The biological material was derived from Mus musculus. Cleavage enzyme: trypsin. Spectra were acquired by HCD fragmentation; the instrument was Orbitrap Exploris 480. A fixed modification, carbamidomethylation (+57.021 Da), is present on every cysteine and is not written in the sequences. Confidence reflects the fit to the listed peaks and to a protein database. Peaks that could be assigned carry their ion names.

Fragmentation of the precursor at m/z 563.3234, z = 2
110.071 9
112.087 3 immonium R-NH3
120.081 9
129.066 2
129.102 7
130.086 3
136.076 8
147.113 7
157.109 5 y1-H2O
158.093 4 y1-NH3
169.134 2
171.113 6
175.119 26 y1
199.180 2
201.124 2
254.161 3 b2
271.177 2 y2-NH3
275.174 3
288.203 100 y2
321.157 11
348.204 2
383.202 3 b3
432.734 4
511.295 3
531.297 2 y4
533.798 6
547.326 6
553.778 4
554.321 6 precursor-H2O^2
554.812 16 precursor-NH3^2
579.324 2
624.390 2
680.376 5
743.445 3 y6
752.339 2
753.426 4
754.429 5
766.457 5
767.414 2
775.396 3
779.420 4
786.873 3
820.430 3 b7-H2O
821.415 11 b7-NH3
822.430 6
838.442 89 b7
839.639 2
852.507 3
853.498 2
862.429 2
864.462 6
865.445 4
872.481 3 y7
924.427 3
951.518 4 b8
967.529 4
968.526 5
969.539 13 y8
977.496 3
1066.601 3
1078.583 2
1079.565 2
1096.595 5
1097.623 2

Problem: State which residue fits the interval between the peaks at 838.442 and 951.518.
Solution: The gap comes to 113.076. The residue that fits is leucine or isoleucine (L/I), residue mass 113.084.

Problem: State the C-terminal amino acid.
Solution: That is arginine (R).

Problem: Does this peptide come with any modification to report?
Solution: No, none.

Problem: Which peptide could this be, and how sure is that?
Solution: RPEVLQDLR
Confidence in the match: very strong

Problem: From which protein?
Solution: Hippocalcin-like protein 1 (Hpcal1, P62748), residues 9 to 17.